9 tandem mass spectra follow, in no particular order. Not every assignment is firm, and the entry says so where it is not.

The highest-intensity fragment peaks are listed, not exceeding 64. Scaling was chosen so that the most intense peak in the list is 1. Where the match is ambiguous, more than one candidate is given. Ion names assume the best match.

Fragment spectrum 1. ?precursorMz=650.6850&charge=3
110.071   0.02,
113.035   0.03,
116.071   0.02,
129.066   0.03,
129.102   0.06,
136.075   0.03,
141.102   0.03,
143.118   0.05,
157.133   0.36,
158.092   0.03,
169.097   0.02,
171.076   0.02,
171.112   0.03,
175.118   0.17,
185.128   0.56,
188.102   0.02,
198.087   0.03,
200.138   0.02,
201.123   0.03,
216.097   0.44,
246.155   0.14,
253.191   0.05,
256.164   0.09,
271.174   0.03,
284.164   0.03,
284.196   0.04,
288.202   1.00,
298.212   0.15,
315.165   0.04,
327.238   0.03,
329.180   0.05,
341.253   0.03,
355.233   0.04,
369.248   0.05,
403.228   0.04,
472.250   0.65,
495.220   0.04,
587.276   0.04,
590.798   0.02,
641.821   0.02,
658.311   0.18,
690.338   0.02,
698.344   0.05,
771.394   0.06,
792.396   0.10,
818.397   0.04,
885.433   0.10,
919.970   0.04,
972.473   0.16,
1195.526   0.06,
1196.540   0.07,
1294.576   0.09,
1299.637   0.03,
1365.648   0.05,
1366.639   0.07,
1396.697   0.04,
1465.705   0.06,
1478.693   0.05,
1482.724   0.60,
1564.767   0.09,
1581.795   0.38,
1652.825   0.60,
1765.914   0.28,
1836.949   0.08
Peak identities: y1 +R at 175.118, y2 +L at 288.202, y3 +D at 403.228, y11^2 at 698.344, y12 +S at 1482.724, y13 +V at 1581.795, y14 +A at 1652.825, y15 +L at 1765.914, y16 +A at 1836.949, b2 +LA at 185.128, b3 +L at 298.212, b4 +A at 369.248, y1-17 at 158.092, y2-17 at 271.174, y12-17 at 1465.705, y13-17 at 1564.767, a2 at 157.133, a4 at 341.253, internal AV-28 at 143.118, internal AV at 171.112, internal NT-28 at 188.102, internal NT-18 at 198.087, internal NT at 216.097, internal ALA at 256.164, internal LAV at 284.196, internal ALAV at 355.233, imm Y at 136.075
Sequence: LALAVSNTTK[Carbamidomethyl]GYRDDLR - uncertain; LALAVSNTTKGYRD[Carbamidomethyl]DLR - outside chance
Localization is not certain.

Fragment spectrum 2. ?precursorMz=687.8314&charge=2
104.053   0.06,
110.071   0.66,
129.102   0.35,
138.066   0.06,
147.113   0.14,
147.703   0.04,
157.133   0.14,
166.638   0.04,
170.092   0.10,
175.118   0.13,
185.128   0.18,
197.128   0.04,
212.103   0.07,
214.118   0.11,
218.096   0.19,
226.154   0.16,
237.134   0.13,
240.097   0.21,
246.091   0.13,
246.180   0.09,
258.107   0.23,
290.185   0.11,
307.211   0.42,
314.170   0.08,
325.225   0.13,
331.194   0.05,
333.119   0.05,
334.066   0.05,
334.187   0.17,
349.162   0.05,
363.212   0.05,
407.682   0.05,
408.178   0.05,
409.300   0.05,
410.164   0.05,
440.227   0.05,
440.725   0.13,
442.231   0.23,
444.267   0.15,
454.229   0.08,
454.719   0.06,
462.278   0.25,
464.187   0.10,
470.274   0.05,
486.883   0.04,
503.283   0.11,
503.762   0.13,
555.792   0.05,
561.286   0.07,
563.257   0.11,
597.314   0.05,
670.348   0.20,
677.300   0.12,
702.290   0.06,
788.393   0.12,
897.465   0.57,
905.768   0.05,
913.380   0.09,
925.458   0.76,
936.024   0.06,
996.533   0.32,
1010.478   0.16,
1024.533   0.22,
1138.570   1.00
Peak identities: y6 at 702.290, y8 +PN at 913.380, b2 +KP at 226.154, b3 +V at 325.225, b4 +H at 462.278, b7 +PND at 788.393, b8 +H at 925.458, b9 +V at 1024.533, b10 +N at 1138.570, y3-18 at 333.119, b3-18 at 307.211, b4-18 at 444.267, b8-18^2 at 454.229, b8-17^2 at 454.719, b9-18^2 at 503.762, b10-17^2 at 561.286, a8 at 897.465, a9 at 996.533, internal PV at 197.128, internal PN at 212.103, internal VN at 214.118, internal NM-28 at 218.096, internal VH at 237.134, internal NM at 246.091, internal PVH at 334.187, internal HPN at 349.162, internal HPND at 464.187, internal PNDHV at 563.257, internal PNDHVN at 677.300, imm M at 104.053, imm H at 110.071
Sequence: KPVHPNDHVNMS - secure
Modified residues: none; Protein match: fumarate hydratase (DASC09_045710, A0AAV5QRM5); Residues the ladder does not order: K1-P2, P5-N6, M11-S12

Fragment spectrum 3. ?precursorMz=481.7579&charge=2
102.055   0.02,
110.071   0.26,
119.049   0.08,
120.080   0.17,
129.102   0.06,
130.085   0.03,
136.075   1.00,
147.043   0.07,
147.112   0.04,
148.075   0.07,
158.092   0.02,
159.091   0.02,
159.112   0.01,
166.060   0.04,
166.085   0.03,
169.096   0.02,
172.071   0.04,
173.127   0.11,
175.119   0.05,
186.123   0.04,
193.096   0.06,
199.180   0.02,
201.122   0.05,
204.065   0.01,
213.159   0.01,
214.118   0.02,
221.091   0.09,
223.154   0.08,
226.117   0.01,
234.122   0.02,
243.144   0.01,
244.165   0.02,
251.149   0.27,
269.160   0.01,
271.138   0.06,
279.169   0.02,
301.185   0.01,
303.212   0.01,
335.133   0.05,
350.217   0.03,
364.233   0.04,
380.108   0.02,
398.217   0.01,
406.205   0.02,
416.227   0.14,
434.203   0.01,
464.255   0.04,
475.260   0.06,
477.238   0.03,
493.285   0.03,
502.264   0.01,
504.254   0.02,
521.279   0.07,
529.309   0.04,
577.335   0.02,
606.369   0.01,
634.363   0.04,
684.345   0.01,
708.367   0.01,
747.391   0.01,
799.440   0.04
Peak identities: y1 +F at 166.085, y2 +L at 279.169, y3 +H at 416.227, y4 +I at 529.309, y7 +GNV at 799.440, b2 +YG at 221.091, b3 +N at 335.133, b4 +V at 434.203, b6 +IH at 684.345, y1-18 at 148.075, y3-18 at 398.217, a2 at 193.096, a4 at 406.205, internal GN at 172.071, internal NV-28 at 186.123, internal VI at 213.159, internal NV at 214.118, internal IH-28 at 223.154, internal IH at 251.149, internal GNV at 271.138, internal VIH at 350.217, internal IHL at 364.233, imm H at 110.071, imm F at 120.080, imm Y at 136.075
Sequence: YGNVIHLF - probable
Modified residues: none; Protein match: Pyruvate carboxylase (DASC09_051060, A0AAV5QSU1); Residues the ladder does not order: none

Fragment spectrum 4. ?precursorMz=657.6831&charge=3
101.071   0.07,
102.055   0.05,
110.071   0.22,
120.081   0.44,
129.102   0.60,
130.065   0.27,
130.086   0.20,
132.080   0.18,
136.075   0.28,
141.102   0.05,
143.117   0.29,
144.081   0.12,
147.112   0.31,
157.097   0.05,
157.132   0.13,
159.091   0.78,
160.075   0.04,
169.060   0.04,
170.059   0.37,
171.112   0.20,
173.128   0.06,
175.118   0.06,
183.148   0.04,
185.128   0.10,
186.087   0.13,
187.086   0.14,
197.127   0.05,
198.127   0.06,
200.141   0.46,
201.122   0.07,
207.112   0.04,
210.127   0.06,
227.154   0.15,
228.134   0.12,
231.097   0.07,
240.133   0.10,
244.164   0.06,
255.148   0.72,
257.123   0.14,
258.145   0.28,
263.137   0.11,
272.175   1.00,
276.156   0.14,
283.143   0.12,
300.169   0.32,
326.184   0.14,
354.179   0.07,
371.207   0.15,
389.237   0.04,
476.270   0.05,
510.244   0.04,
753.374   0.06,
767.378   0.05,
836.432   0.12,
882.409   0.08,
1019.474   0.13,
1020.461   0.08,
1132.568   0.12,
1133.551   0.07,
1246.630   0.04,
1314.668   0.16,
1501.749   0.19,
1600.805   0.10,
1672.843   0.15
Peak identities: none made
Sequence: unidentified

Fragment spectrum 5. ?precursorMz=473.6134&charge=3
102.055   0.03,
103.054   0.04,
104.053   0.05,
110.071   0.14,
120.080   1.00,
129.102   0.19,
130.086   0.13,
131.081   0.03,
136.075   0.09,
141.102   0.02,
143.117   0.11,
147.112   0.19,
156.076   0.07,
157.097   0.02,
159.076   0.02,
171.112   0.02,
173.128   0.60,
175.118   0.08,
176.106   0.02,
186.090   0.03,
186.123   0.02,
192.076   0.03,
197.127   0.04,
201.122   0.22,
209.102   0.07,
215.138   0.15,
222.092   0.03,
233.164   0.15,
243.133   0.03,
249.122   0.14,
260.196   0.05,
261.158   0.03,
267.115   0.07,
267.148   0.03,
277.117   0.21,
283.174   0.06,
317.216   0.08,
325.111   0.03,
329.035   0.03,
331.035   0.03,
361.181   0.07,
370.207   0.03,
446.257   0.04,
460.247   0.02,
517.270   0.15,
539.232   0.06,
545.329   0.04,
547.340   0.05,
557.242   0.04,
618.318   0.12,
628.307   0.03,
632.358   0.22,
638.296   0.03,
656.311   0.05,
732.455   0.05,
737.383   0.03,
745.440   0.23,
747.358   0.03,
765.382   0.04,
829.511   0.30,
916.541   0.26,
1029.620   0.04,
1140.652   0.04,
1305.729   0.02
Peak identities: y1 +K at 147.112, y2 +I at 260.196, y5 +SSI at 547.340, y6 +K[Carbamidomethyl] at 732.455, y7 +P at 829.511, y8 +S at 916.541, y9 +I at 1029.620, y11 +FE at 1305.729, b2 +IF at 261.158, y1-18 at 129.102, y1-17 at 130.086, y10-18 at 1140.652, a2 at 233.164, internal SPK[Carbamidomethyl] at 370.207, imm E at 102.055, imm F at 120.080
Sequence: IFEISPK[Carbamidomethyl]SSIIK - probable
Modified residues: carbamidomethylation on K7; Protein match: Hsp90 family chaperone (DASC09_009120, A0AAV5QG49); Residues the ladder does not order: S8-I10

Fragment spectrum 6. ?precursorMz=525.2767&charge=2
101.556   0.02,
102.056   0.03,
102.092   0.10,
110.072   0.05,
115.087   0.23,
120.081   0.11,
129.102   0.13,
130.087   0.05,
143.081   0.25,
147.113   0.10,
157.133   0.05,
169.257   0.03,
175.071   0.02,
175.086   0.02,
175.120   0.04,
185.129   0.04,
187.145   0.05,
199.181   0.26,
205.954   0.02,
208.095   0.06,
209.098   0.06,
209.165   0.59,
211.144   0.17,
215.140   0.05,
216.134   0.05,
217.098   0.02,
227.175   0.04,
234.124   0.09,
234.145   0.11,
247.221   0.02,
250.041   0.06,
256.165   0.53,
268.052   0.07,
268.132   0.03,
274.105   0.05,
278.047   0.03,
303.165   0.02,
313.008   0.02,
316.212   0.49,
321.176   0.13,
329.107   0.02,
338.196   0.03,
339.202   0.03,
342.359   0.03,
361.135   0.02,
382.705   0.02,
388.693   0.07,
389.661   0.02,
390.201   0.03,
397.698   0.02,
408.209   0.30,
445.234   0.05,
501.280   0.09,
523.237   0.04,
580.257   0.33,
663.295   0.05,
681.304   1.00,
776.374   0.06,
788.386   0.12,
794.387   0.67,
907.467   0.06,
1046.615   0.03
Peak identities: y1 +K at 147.113, y2 +S at 234.145, y3 +S at 321.176, y4 +S at 408.209, y5 +D at 523.237, y6 +G at 580.257, y7 +T at 681.304, y8 +L at 794.387, y8^2 at 397.698, y9 +I at 907.467, b2 +AA at 143.081, b3 +I at 256.165, y1-18 at 129.102, y1-17 at 130.087, y2-18 at 216.134, y3-18 at 303.165, y4-18 at 390.201, y7-18 at 663.295, y8-18 at 776.374, y8-18^2 at 388.693, y9-18^2 at 445.234, a2 at 115.087, internal AI-28 at 157.133, internal SS at 175.071, internal AI at 185.129, internal LT-28 at 187.145, internal IL-28 at 199.181, internal LT at 215.140, internal IL at 227.175, internal TGD at 274.105, internal TGDS at 361.135
Sequence: AAILTGDSSSK - secure
Modified residues: none; Protein match: Hsp70 family chaperone (DASC09_012550, A0AAV5QHI8); Residues the ladder does not order: none

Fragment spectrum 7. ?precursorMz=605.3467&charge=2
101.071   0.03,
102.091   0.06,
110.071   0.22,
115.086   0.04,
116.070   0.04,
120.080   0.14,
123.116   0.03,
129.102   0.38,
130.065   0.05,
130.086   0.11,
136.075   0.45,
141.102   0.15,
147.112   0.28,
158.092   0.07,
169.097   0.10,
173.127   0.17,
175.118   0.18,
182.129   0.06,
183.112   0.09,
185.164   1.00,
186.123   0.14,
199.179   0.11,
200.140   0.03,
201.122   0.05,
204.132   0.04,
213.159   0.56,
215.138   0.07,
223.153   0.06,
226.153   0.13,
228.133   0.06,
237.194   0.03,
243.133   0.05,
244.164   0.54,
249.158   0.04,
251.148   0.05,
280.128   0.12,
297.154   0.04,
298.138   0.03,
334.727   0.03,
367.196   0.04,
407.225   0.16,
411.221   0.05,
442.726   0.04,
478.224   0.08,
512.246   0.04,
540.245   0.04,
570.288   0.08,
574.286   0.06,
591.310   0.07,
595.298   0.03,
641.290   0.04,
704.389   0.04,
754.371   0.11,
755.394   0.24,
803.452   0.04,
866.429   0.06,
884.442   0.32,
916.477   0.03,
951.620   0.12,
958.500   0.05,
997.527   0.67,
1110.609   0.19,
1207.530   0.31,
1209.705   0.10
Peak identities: y1 +K at 147.112, y2 +P at 244.164, y3 +Y at 407.225, y4 +Y at 570.288, y5 +K[Carbamidomethyl] at 755.394, y6 +E at 884.442, y6^2 at 442.726, y7 +I at 997.527, y8 +L at 1110.609, b2 +VL at 213.159, b6 at 803.452, y1-18 at 129.102, y1-17 at 130.086, y2-18 at 226.153, y6-18 at 866.429, a2 at 185.164, internal IE-28 at 215.138, internal IE at 243.133, internal EK[Carbamidomethyl]Y at 478.224, internal K[Carbamidomethyl]YY at 512.246, internal IEK[Carbamidomethyl]Y at 591.310, internal EK[Carbamidomethyl]YY at 641.290, imm Y at 136.075
Sequence: VLIEK[Carbamidomethyl]YYPK - favoured

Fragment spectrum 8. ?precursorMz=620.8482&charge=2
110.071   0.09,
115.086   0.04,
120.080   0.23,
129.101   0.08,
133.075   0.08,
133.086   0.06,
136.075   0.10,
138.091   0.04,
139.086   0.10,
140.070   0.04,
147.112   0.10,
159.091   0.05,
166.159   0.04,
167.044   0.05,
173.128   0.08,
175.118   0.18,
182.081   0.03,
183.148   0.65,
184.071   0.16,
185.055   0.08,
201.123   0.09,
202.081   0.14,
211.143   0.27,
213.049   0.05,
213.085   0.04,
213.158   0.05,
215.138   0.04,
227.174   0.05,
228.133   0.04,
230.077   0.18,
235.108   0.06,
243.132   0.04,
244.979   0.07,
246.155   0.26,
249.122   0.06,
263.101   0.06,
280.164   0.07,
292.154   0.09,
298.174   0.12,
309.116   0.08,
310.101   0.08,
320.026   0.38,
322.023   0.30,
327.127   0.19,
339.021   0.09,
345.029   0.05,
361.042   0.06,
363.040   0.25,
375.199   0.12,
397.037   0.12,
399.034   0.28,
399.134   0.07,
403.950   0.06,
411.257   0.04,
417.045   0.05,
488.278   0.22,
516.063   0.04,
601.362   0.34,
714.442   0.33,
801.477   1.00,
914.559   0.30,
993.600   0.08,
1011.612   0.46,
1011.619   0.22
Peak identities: y1 +R at 175.118, y2 +A at 246.155, y4 +VE[Methyl] at 488.278, y5 +L at 601.362, y6 +L at 714.442, y7 +S at 801.477, y8 +L at 914.559, y9 +P at 1011.619, b2 +ND at 230.077, b3 +P at 327.127, y9-18 at 993.600, b2-17 at 213.049, b3-18 at 309.116, b3-17 at 310.101, a2 at 202.081, internal PLS-18 at 280.164, internal PLS at 298.174, internal PLSL at 411.257
Sequence: NDPLSLLVE[Methyl]AR - favoured

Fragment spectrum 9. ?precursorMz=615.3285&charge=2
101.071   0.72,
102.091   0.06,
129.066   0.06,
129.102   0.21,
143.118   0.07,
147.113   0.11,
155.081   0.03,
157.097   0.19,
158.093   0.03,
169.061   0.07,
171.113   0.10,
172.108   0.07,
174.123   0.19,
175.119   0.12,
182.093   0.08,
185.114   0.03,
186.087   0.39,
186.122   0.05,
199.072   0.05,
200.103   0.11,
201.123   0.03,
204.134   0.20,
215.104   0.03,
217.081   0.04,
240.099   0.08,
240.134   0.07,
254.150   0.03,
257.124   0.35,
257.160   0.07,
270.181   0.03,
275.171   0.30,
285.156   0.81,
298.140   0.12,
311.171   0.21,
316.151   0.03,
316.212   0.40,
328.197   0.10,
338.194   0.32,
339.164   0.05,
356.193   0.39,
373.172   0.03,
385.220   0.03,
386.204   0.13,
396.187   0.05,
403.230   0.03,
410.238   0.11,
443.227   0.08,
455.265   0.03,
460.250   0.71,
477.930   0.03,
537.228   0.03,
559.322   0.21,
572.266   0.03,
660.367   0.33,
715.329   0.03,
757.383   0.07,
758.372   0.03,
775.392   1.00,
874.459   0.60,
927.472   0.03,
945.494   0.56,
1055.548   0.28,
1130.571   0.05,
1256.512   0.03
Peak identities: y1 +K at 147.113, y2 +G at 204.134, y3 +A at 275.171, y4 +Q at 403.230, y5 +G at 460.250, y6 +V at 559.322, y7 +T at 660.367, y8 +D at 775.392, y9 +V at 874.459, y10 +A at 945.494, y12 +GQ at 1130.571, b2 +VG at 157.097, b3 +Q at 285.156, b4 +A at 356.193, b5 +V at 455.265, y2-18 at 186.122, y4-18 at 385.220, y4-17 at 386.204, y5-17 at 443.227, y8-18 at 757.383, y8-17 at 758.372, y11-18 at 1055.548, b4-17 at 339.164, a2 at 129.102, a3 at 257.160, a4 at 328.197, internal AG at 129.066, internal AV-28 at 143.118, internal GQ-28 at 158.093, internal AV at 171.113, internal QA-28 at 172.108, internal GQ at 186.087, internal DT-18 at 199.072, internal QA at 200.103, internal TV at 201.123, internal VD at 215.104, internal DT at 217.081, internal GQA at 257.124, internal VDT-18 at 298.140, internal VDT at 316.151, internal DTVG at 373.172, imm Q at 101.071
Sequence: VGQAVDTVGQAGK - secure
Modified residues: none; Protein match: 26S proteasome regulatory subunit RPN1 (DASC09_015400, A0AAV5QI99); Residues the ladder does not order: none

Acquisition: Sample source (organism): Saccharomycopsis capsularis. Proteins were subjected to digestion with trypsin. Tandem mass spectra were obtained on Q Exactive. Fragment m/z values are singly charged equivalents where a charge could be assigned, and as recorded otherwise.